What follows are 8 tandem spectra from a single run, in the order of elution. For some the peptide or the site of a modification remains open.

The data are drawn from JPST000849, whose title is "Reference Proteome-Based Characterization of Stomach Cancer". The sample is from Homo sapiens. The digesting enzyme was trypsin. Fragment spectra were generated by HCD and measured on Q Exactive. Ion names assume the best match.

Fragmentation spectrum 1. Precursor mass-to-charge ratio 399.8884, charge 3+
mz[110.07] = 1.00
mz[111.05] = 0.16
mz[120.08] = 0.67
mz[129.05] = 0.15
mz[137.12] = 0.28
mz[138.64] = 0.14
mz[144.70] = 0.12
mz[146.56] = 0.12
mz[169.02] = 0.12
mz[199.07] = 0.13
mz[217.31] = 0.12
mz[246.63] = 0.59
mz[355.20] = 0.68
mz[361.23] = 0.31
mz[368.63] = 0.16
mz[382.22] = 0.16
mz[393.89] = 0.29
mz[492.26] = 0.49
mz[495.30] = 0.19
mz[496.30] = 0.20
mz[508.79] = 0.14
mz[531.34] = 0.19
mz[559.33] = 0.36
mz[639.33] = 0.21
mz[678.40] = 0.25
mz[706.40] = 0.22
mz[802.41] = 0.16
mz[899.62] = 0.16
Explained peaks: 110.07 [imm. H], 355.20 [y3], 120.08 [imm. F], 246.63 [y4^2], 492.26 [y4], 559.33 [b5], 361.23 [b3], 393.89 [precursor-18^3], 678.40 [a6], 706.40 [b6], 639.33 [y5], 531.34 [a5]
Possible sequences:
- R[+6.0201]PTPTFHSSR[+6.0201], more likely than not, 65%

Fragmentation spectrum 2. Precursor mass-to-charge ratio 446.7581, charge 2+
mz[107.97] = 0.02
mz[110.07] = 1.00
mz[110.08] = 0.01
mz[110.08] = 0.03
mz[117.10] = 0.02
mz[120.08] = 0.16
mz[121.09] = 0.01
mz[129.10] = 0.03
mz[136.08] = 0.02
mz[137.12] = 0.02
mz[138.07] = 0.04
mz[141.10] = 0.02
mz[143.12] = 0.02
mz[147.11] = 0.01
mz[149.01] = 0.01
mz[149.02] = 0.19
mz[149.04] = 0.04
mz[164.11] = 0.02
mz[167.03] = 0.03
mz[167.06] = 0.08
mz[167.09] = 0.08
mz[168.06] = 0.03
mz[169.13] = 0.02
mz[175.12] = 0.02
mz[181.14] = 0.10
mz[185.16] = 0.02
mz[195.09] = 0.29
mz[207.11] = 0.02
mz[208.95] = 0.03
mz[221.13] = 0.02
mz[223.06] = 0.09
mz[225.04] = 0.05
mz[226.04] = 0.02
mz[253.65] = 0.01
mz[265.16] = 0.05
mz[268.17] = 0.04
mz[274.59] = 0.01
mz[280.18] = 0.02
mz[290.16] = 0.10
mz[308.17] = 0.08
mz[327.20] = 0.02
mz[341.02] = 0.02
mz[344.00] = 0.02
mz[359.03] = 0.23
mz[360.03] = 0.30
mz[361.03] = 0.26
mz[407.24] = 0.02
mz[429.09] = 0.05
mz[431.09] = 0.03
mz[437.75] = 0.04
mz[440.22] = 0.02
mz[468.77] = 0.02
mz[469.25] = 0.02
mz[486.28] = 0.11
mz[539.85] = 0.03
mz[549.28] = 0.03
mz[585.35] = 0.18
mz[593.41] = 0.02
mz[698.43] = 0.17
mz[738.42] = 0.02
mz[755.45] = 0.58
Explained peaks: 110.07 [imm. H], 755.45 [y7], 195.09 [b2], 585.35 [y5], 698.43 [y6], 120.08 [imm. F], 486.28 [y4], 290.16 [b3-18], 181.14 [y1], 308.17 [b3], 167.09 [a2], 265.16 [y2-17], 437.75 [precursor-18^2], 164.11 [y1-17], 407.24 [b4], 280.18 [a3], 469.25 [y4-17], 327.20 [int(GIVG)]
Possible sequences:
- HGIVGFTR[+6.0201], almost certain, 99%
Formula: C34[13C]6H63N13O10
Theoretical neutral mass: 891.5022 Da
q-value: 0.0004

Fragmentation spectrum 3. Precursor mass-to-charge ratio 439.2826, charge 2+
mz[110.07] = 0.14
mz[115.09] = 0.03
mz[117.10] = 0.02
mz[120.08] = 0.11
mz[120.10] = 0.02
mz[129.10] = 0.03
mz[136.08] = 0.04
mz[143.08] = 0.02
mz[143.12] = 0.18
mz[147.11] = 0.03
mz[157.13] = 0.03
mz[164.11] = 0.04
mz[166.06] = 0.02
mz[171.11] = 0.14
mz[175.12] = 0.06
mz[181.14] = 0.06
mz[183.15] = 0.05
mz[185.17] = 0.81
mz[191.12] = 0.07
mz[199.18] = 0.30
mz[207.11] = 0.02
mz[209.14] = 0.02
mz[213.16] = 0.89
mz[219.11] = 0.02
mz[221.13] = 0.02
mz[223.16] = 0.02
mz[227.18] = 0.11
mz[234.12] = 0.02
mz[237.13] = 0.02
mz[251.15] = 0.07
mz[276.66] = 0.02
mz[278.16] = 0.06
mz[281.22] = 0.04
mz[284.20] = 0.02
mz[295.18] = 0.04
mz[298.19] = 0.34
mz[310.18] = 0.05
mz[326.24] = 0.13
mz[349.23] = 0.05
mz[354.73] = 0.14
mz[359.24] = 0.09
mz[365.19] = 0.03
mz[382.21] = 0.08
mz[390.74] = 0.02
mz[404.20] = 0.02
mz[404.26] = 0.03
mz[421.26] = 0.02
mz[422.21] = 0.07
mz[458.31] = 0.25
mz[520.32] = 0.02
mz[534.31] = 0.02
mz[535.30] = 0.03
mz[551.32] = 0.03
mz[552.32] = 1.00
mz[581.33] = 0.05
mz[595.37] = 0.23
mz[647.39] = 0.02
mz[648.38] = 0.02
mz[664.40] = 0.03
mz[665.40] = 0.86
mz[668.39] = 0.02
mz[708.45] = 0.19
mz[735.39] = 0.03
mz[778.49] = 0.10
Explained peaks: 552.32 [y6], 213.16 [b2], 665.40 [y7], 185.17 [a2], 199.18 [int(LI-28)], 143.12 [int(IG-28)], 171.11 [int(IG)], 326.24 [b3], 227.18 [int(LI)], 778.49 [y8], 382.21 [y4], 422.21 [y5-17], 181.14 [y1], 278.16 [y3-17], 164.11 [y1-17], 295.18 [y3], 535.30 [y6-17], 365.19 [y4-17], 647.39 [y7-18], 648.38 [y7-17], 221.13 [y2-17], 276.66 [y6^2], 284.20 [int(IIG)], 534.31 [y6-18]
Possible sequences:
- VLIIGSGGR[+6.0201], almost certain, 99%
Formula: C32[13C]6H70N12O11
Theoretical neutral mass: 876.5488 Da
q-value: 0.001

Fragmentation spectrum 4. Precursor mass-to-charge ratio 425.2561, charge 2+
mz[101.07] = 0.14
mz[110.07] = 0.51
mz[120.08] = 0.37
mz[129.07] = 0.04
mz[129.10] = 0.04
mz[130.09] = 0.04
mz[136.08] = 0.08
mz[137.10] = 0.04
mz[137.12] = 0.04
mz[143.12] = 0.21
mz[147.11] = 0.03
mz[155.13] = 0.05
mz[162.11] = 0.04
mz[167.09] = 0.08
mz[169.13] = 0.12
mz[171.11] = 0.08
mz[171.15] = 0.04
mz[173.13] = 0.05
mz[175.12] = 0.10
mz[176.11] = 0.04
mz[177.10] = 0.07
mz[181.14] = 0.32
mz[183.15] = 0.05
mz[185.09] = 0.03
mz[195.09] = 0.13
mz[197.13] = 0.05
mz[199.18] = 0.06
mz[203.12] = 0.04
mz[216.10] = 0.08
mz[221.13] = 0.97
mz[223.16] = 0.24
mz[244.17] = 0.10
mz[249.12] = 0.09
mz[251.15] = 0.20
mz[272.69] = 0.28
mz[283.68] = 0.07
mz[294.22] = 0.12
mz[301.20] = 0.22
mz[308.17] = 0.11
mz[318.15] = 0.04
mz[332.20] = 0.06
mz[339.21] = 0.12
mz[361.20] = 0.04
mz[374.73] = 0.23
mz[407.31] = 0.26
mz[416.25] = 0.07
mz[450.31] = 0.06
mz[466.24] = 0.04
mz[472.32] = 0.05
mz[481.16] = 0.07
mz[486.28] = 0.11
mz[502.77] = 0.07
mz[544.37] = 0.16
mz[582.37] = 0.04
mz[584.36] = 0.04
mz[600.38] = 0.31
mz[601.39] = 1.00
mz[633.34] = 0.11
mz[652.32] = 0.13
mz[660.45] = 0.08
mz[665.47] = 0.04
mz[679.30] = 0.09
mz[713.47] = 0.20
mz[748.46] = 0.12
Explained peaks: 601.39 [y5], 221.13 [a2], 110.07 [imm. H], 120.08 [imm. F], 181.14 [y1], 272.69 [y4^2], 407.31 [y3], 223.16 [int(HL-28)], 374.73 [y6^2], 301.20 [y5^2], 251.15 [int(HL)], 544.37 [y4], 195.09 [int(GH)], 294.22 [y2], 748.46 [y6], 308.17 [int(GHL)], 249.12 [b2], 167.09 [int(GH-28)], 416.25 [precursor-18^2], 584.36 [y5-17]
Possible sequences:
- TFGHLLR[+6.0201], almost certain, 99%
Formula: C33[13C]6H62N12O9
Theoretical neutral mass: 848.4964 Da
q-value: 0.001

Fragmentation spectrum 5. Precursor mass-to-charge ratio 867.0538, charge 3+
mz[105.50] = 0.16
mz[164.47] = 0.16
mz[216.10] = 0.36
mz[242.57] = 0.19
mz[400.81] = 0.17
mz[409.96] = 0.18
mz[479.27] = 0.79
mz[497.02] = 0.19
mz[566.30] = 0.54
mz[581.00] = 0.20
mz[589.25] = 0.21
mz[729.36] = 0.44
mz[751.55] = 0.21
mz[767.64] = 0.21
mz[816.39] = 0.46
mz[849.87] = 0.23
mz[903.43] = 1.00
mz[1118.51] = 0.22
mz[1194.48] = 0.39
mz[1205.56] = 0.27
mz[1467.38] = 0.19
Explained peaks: 903.43 [y8], 479.27 [y4], 566.30 [y5], 816.39 [y7], 729.36 [y6], 1194.48 [b12], 216.10 [int(SQ)], 1205.56 [y11], 1118.51 [y10]
Possible sequences:
- SNMHFTSSSTGGLSSSQSSYSPSNR[+6.0201], highly likely, 90%
Formula: C98[13C]6H161N33O43S
Theoretical neutral mass: 2598.1348 Da
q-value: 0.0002

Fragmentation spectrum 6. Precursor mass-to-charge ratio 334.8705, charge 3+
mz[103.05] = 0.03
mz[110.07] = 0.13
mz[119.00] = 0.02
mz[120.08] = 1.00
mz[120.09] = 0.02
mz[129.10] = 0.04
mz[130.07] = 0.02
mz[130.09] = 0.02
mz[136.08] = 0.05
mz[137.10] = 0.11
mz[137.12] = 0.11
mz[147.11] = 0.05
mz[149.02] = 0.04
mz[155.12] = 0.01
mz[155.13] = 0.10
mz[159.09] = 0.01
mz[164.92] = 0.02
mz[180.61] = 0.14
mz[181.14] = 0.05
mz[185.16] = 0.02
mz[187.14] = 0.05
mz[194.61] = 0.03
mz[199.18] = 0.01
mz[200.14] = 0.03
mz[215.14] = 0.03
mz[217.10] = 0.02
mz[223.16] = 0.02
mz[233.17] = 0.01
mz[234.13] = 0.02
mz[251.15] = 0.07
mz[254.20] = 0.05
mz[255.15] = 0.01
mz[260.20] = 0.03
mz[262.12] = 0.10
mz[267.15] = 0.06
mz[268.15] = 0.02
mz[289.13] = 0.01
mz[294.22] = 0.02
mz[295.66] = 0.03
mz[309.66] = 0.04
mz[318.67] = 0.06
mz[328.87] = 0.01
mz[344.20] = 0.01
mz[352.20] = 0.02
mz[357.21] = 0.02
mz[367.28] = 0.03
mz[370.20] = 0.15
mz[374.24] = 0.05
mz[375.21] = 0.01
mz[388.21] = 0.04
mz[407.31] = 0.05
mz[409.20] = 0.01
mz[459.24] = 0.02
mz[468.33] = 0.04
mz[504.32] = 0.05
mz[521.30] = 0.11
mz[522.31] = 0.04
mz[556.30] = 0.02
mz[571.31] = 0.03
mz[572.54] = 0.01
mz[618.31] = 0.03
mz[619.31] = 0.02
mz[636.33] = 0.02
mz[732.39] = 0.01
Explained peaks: 120.08 [imm. F], 370.20 [b3-18], 110.07 [imm. H], 137.12 [y1-18], 155.13 [y1], 251.15 [b2], 318.67 [b5^2], 187.14 [int(TL-28)], 254.20 [y2], 388.21 [b3], 309.66 [b5-18^2], 468.33 [y4], 215.14 [int(TL)], 194.61 [b3^2], 367.28 [y3], 618.31 [b5-18], 223.16 [a2], 268.15 [b4^2], 636.33 [b5], 375.21 [b6^2], 328.87 [precursor-18^3]
Possible sequences:
- HLHFTLVK[+8.0142], almost certain, 99%
Formula: C42[13C]6H75N11[15N]2O10
Theoretical neutral mass: 1001.5902 Da
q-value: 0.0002

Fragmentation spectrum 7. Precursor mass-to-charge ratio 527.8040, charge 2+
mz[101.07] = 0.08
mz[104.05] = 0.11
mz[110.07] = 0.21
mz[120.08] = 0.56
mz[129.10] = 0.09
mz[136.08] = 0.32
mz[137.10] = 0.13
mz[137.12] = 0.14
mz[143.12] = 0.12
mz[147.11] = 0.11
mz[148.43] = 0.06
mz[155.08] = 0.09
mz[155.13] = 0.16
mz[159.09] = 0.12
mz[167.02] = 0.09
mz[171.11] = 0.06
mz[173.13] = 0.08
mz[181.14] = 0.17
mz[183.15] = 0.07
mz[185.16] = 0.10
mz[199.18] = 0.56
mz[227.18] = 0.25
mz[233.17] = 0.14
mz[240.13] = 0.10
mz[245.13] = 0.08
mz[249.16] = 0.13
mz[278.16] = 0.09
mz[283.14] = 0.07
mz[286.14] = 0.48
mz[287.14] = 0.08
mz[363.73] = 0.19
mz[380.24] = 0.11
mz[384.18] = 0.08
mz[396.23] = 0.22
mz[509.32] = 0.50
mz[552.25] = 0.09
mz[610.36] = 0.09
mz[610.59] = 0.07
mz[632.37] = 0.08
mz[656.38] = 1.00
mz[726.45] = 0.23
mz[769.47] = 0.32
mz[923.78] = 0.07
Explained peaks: 656.38 [y5], 120.08 [imm. F], 199.18 [int(LL-28)], 509.32 [y4], 286.14 [b3], 769.47 [y6], 227.18 [int(LL)], 396.23 [y3], 181.14 [y1], 278.16 [y2-17]
Possible sequences:
- GDLLFLTNR[+6.0201], almost certain, 99%
Formula: C41[13C]6H77N13O14
Theoretical neutral mass: 1053.5914 Da
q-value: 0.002

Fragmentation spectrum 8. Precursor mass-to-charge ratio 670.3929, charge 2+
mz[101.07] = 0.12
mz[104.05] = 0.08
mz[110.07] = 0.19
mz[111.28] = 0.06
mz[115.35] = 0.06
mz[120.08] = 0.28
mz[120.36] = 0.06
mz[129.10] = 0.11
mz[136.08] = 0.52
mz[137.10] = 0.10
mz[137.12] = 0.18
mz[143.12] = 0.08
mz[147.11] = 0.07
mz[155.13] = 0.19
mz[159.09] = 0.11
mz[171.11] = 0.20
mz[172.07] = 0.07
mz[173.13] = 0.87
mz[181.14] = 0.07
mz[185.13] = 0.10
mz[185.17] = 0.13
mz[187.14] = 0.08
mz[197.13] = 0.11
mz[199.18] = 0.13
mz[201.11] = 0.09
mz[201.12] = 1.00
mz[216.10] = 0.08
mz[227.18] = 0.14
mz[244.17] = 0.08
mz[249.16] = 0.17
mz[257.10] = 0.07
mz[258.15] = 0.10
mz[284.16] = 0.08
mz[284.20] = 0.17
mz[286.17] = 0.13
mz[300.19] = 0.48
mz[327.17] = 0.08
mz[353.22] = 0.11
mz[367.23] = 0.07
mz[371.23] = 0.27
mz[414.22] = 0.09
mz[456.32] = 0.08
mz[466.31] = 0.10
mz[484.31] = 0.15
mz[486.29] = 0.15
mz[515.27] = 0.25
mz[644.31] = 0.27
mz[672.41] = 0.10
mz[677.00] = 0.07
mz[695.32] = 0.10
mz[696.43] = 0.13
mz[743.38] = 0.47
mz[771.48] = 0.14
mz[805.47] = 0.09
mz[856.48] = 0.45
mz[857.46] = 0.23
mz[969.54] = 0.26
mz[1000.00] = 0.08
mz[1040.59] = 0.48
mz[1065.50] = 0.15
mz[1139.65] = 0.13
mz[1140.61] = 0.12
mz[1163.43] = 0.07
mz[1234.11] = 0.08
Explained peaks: 201.12 [b2], 173.13 [a2], 300.19 [b3], 1040.59 [y9], 743.38 [y6], 856.48 [y7], 644.31 [y5], 371.23 [b4], 969.54 [y8], 515.27 [y4], 171.11 [int(VA)], 155.13 [y1], 137.12 [y1-18], 284.20 [int(LVA)], 484.31 [b5], 227.18 [int(LL)], 199.18 [int(LL-28)], 286.17 [y2], 1139.65 [y10], 101.07 [imm. Q], 353.22 [b4-18], 185.13 [int(AL)], 466.31 [b5-18], 414.22 [y3], 143.12 [int(VA-28)], 104.05 [imm. M], 456.32 [a5]
Possible sequences:
- SLVALLVETQMK[+8.0142], almost certain, 99%
Formula: C53[13C]6H106N12[15N]2O18S
Theoretical neutral mass: 1338.7672 Da
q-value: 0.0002